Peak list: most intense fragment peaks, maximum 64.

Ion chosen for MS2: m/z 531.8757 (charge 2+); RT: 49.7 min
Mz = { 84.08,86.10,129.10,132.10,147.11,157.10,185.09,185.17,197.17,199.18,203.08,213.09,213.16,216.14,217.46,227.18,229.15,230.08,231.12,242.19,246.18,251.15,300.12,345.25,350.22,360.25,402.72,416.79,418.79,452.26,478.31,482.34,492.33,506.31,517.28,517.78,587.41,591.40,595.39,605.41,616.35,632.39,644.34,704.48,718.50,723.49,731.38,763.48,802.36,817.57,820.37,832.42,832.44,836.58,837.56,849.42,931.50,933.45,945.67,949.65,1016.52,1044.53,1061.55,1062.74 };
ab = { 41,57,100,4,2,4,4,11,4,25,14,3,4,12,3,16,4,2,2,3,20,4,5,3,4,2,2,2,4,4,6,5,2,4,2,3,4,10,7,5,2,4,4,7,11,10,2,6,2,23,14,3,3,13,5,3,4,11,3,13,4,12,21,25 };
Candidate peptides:
1) ILIKHLVKV 99%
Theoretical neutral mass: 1061.7325 Da; Mass error: +4.1 ppm; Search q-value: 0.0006; From protein: Rho GTPase-activating protein 42 (ARHGAP42, A6NI28); Species: Homo sapiens; Order taken from the database: none
Matched peaks: Imm-K-NH3 = 84.08, Imm-L/I = 86.10, a2 = 199.18, b2 = 227.18, y2-NH3 = 229.15, y2 = 246.18, y3 = 345.25, HLV internal = 350.22, y7++ = 418.79, KHLV internal = 478.31, LIKH internal = 492.33, b5-H2O = 587.41, y5 = 595.39, b5 = 605.41, b6 = 718.50, y6 = 723.49, b7 = 817.57, y7 = 836.58, b8 = 945.67, y8 = 949.65, precursor = 1062.74

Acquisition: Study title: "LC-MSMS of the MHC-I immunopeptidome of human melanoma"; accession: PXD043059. The biological source of the sample is Homo sapiens. Sample conditions: extract: MHC class I immunoprecipitated peptides. No enzymatic digestion preceded the measurement of these peptides. The spectra were recorded on orbitrap.